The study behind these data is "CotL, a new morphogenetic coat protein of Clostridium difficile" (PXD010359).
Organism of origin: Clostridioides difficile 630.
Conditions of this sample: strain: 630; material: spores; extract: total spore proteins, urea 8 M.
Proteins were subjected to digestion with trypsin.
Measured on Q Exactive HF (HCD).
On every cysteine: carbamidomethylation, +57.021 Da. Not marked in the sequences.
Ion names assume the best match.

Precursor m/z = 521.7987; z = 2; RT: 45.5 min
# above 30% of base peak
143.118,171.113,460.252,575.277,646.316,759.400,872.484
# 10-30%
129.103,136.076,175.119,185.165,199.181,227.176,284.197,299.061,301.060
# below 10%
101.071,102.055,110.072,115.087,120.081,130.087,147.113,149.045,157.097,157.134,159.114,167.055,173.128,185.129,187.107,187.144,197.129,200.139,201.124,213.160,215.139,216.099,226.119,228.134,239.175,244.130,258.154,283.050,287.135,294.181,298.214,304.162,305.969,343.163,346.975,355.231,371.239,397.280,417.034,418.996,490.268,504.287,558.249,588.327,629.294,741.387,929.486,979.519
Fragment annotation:
ion	m/z
Imm-E	102.055
int(GV-CO)	129.103
a2	143.118
int(GV)	157.097
int(LA-CO)	157.134
b2	171.113
y1	175.119
int(LA)	185.129
int(VI-CO)	185.165
int(IL-CO)	199.181
int(VI)	213.160
int(IL)	227.176
b3	284.197
y2-NH3	287.135
int(ILA)	298.214
y2	304.162
int(AN(deam)GV)	343.163
b4	397.280
y4	460.252
y5-NH3	558.249
y5	575.277
y6-NH3	629.294
y6	646.316
y7-H2O	741.387
y7	759.400
y8	872.484
Plausible peptides:
* AVILAN(deam)GVER (near certain)
Formula: C45H79N13O15 | Mass error: +0.9 ppm | Cleavages seen: 7 of 9 | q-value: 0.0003 | Protein match: Thioredoxin reductase (trxB2, Q185Q5) | Protein's organism: Clostridioides difficile | Stretches of unproven order: A1-V2, G7-V8